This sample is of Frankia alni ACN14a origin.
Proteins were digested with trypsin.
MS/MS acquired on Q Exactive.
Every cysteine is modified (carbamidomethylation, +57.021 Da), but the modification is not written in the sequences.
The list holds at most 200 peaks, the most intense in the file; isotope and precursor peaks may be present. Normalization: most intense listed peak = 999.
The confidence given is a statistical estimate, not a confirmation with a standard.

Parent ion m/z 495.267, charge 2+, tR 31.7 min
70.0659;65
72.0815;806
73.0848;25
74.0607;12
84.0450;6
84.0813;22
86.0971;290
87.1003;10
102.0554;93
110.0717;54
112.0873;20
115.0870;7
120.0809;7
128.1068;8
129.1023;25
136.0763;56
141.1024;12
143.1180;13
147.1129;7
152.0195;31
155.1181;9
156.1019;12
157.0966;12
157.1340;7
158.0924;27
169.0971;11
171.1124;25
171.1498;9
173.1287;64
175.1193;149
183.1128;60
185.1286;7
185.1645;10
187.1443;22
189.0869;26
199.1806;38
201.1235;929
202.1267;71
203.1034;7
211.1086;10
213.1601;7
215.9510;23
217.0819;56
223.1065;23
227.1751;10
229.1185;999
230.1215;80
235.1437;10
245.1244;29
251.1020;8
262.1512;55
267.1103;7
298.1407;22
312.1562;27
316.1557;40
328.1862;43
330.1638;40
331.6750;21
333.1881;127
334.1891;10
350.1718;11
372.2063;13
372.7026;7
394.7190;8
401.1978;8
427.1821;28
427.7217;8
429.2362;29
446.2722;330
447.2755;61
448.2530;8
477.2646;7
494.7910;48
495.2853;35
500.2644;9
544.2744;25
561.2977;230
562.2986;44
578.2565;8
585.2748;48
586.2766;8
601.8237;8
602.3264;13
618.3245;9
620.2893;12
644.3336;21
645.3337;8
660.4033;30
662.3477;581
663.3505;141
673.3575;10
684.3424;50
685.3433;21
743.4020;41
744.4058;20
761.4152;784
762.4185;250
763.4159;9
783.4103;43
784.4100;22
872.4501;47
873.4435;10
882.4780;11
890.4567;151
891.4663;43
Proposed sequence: VEVTDLASR (secure, 99%)
PTMs: none | Molecular formula: C41H72N12O16 | Bond coverage: 8 of 8 | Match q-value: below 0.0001 | Precursor neutral mass: 988.519 Da | Order not fixed by the main ion series: none
Peaks accounted for: 72.08 Imm-V, 73.08 Imm-V 13C, 74.06 Imm-T, 84.05 Imm-E-18, 86.10 Imm-L/I, 87.10 Imm-L/I 13C, 102.06 Imm-E, 112.09 Imm-R-17, 157.13 LA-28 internal, 158.09 y1-17, 175.12 y1, 185.13 LA internal, 189.09 TD-28 internal, 201.12 a2, 202.13 a2 13C, 211.11 b2-18, 217.08 TD internal, 229.12 b2, 230.12 b2 13C, 245.12 y2-17, 262.15 y2, 312.16 EVT-18 internal, 328.19 b3, 330.16 EVT internal, 331.68 y6^2, 333.19 y3, 334.19 y3 13C, 372.21 y7-18^2, 429.24 b4, 446.27 y4, 447.28 y4 13C, 544.27 y5-17, 561.30 y5, 562.30 y5 13C, 644.33 y6-18, 645.33 y6-18 13C, 662.35 y6, 663.35 y6 13C, 743.40 y7-18, 744.41 y7-18 13C, 761.42 y7, 762.42 y7 13C, 763.42 y7 13C2, 872.45 y8-18, 890.46 y8, 891.47 y8 13C